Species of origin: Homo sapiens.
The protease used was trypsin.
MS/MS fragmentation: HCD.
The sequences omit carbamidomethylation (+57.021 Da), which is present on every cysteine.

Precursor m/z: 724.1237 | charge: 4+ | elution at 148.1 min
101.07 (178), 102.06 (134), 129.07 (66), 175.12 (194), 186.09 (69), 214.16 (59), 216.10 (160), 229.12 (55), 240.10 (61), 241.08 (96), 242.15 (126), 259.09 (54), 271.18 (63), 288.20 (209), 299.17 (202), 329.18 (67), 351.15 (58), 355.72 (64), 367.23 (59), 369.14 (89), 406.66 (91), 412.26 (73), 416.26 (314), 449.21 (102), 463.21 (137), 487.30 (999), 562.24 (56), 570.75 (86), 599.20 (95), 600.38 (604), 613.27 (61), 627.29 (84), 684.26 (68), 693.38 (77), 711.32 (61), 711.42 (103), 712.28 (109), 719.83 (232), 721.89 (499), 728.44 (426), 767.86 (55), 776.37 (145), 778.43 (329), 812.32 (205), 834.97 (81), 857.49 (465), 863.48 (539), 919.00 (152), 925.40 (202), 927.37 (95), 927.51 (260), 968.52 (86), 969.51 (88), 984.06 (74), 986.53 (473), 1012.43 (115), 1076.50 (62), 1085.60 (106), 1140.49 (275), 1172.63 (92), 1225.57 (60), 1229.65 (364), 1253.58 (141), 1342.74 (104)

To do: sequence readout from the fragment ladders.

The uncharged mass of the precursor at m/z 724.1237 (4+) is 2892.466 Da.

From a start of water plus a proton (19.018), the y ions read from the C-terminal end:
y1 175.12: +156.10 = R
y2 288.20: +113.08 = L/I
y3 416.26: +128.06 = Q
y4 487.30: +71.04 = A
y5 600.38: +113.08 = L/I
y6 728.44: +128.06 = Q
y7 857.49: +129.05 = E
y8 986.53: +129.04 = E
y9 1085.60: +99.07 = V
y10 1172.63: +87.03 = S
y11 1229.65: +57.02 = G
y12 1342.74: +113.09 = L/I
MH+ exceeds the last y ion by 1550.73, corresponding to an open gap

In the b series, reading runs from the N-terminus and begins at a proton (1.007):
b? 684.26: +683.25 = an open gap
b? 812.32: +128.06 = Q
b? 925.40: +113.08 = L/I
b? 1012.43: +87.03 = S
b? 1140.49: +128.06 = Q
b? 1253.58: +113.09 = L/I

Given the precursor mass, the b ion at 1253.58 and the y ion at 1342.74 break bonds that are 298.16 apart: an open gap

Combined: [683.25 Da]QLSQL[298.16 Da]LGSVEEQLAQLR. These steps give only the mass of each gap. L is written for L/I.

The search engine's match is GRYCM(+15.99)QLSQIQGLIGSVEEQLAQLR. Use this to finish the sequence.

The gap of 683.25 is GRYC(+57.02)M(+15.99), calculated 683.252.
The gap of 298.16 is QGL, calculated 298.164.
The peptide's calculated mass is 2892.459 Da.

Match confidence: near certain
Annotated peaks: y4 at 487.30, y5 at 600.38, y8 at 986.53, y7 at 857.49, y6 at 728.44, y11 at 1229.65, y3 at 416.26, b9 at 1140.49, b12++ at 719.83, y2 at 288.20, b6 at 812.32, internal-IQG at 299.17, b7 at 925.40, y1 at 175.12, imm(Q) at 101.07, internal-SQ at 216.10, b13++ at 776.37, b10 at 1253.58, b7++ at 463.21, imm(E) at 102.06, internal-QL at 242.15, b8 at 1012.43, y9 at 1085.60, y12 at 1342.74, y6-NH3 at 711.42, internal-EE-H2O at 241.08, internal-YCM(+15.99)Q at 599.20, y10 at 1172.63, b6++ at 406.66, y8-NH3 at 969.51, y8-H2O at 968.52, b9++ at 570.75, b10++ at 627.29, internal-IQGL at 412.26, internal-QG at 186.09, b5 at 684.26, internal-QLS at 329.18, y2-NH3 at 271.18, b9-CH4SO at 1076.50, b12-NH3++ at 711.32, internal-QL-CO at 214.16, b13-NH3++ at 767.86, internal-VE at 229.12, internal-EE at 259.09